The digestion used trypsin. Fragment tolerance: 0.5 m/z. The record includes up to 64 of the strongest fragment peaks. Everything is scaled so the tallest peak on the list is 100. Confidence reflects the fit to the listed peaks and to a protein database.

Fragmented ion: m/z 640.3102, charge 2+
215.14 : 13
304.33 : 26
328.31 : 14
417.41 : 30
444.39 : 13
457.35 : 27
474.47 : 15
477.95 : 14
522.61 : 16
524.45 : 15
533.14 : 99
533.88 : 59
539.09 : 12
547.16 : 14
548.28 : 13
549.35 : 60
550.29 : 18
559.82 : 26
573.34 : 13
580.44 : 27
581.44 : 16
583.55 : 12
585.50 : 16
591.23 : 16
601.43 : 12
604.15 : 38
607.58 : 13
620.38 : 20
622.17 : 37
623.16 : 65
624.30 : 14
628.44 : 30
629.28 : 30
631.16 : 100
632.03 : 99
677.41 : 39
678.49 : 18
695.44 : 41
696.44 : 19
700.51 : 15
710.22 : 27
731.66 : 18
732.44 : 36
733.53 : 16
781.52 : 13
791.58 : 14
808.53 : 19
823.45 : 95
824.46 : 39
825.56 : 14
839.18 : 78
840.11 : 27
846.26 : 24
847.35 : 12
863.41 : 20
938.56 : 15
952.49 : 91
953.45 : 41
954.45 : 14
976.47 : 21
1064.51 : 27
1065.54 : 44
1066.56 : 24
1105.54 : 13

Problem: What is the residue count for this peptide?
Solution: Residue count: 10.

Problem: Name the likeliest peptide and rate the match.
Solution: VDIEQDYIER, probability 0.99

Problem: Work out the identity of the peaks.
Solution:
b2 215.14
y2 304.33
b3 328.31
y3 417.41
b4 457.35
y4 580.44
b5 585.50
p-H2O²⁺ 631.16
y5 695.44
y5+i 696.44
b6 700.51
y6 823.45
y6+i 824.46
b7 863.41
y7 952.49
y7+i 953.45
b8 976.47
y8 1065.54
y8+i 1066.56
b9 1105.54